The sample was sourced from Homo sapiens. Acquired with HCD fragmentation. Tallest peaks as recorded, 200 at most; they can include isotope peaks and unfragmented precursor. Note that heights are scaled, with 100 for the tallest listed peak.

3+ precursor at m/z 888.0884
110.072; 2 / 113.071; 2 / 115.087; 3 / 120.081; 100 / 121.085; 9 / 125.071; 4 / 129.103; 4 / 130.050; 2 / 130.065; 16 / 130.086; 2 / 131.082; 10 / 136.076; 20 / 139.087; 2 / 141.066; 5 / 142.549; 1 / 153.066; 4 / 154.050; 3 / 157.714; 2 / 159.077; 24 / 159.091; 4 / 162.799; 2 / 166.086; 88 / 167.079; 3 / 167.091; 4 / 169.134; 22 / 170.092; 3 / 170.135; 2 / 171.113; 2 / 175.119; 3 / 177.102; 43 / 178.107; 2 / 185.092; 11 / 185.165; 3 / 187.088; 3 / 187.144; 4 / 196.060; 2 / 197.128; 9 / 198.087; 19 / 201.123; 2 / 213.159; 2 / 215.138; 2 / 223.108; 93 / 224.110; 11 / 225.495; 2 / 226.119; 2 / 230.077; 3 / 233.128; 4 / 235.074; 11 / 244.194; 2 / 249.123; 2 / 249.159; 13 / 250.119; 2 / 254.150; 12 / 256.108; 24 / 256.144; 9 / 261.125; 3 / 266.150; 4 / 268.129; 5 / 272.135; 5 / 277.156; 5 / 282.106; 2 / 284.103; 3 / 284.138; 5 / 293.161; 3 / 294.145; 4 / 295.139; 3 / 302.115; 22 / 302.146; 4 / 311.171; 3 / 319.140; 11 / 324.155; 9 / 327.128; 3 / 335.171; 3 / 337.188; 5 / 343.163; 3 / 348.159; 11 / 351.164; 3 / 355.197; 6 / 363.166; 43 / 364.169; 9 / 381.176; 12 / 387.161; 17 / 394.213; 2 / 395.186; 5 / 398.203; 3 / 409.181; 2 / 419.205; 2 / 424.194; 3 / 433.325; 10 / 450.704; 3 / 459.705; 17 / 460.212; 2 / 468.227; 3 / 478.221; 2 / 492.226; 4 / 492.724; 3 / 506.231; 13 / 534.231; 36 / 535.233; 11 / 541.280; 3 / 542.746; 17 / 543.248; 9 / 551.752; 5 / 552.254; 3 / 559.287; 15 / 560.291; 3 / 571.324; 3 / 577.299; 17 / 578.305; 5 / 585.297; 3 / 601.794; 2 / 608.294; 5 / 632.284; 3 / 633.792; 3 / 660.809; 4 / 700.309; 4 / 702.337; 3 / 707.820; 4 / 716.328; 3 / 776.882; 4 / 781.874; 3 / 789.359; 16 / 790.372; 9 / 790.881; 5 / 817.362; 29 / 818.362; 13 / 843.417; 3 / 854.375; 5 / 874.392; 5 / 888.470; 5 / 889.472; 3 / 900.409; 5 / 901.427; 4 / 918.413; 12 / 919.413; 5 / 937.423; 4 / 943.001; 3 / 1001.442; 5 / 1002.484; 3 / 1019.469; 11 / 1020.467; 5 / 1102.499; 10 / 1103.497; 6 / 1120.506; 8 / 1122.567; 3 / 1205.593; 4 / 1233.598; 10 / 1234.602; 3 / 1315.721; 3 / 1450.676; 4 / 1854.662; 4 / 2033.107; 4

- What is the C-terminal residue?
  F, phenylalanine.

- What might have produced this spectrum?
  DRDFPWTTTLSM[Oxidation]LYIDNPVGTGF
Confidence: 99%
Other contenders: none

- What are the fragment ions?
  Imm-F at 120.081; Imm-F isotope at 121.085; internal-GT-CO at 131.082; Imm-Y at 136.076; internal-GT-H2O at 141.066; internal-GT at 159.077; Imm-W at 159.091; y1+ at 166.086; y1+ isotope at 167.091; internal-PV-CO at 169.134; internal-PV-CO isotope at 170.135; internal-TL-CO at 187.144; internal-PV at 197.128; internal-LS at 201.123; internal-TL at 215.138; y2+ at 223.108; y2+ isotope at 224.110; internal-DN at 230.077; internal-SM[Oxidation] at 235.074; internal-LY-CO at 249.159; internal-PVG at 254.150; internal-PW-CO at 256.144; internal-M[Oxidation]L at 261.125; b2+ at 272.135; internal-LY at 277.156; internal-PW at 284.138; internal-NPV at 311.171; y3+ at 324.155; internal-DNP at 327.128; internal-IDN at 343.163; internal-LSM[Oxidation] at 348.159; internal-PVGT at 355.197; y4-H2O+ at 363.166; y4-H2O+ isotope at 364.169; y4+ at 381.176; b3+ at 387.161; b6++ at 409.181; internal-RDF at 419.205; b7-H2O++ at 450.704; b7++ at 459.705; b4+ at 534.231; b4+ isotope at 535.233; b9-H2O++ at 551.752; b9-H2O++ isotope at 552.254; y6-H2O+ at 559.287; y6-H2O+ isotope at 560.291; y6+ at 577.299; y6+ isotope at 578.305; b10-H2O++ at 608.294; b11++ at 660.809; b13-H2O++ at 781.874; b6+ at 817.362; b6+ isotope at 818.362; b7+ at 918.413; b7+ isotope at 919.413; b8-H2O+ at 1001.442; b9-H2O+ at 1102.499; b9-H2O+ isotope at 1103.497; b9+ at 1120.506; a10+ at 1205.593; b10+ at 1233.598; b10+ isotope at 1234.602

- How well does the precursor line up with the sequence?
  Error in ppm: +0.5 (calculated m/z 888.0880).

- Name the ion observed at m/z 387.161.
  At m/z 387.161: b3+, corresponding to the first 3 residues (DRD), charge 1+.

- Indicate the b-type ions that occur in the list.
  b2, b3, b4, b6, b7, b9, b10 and b11.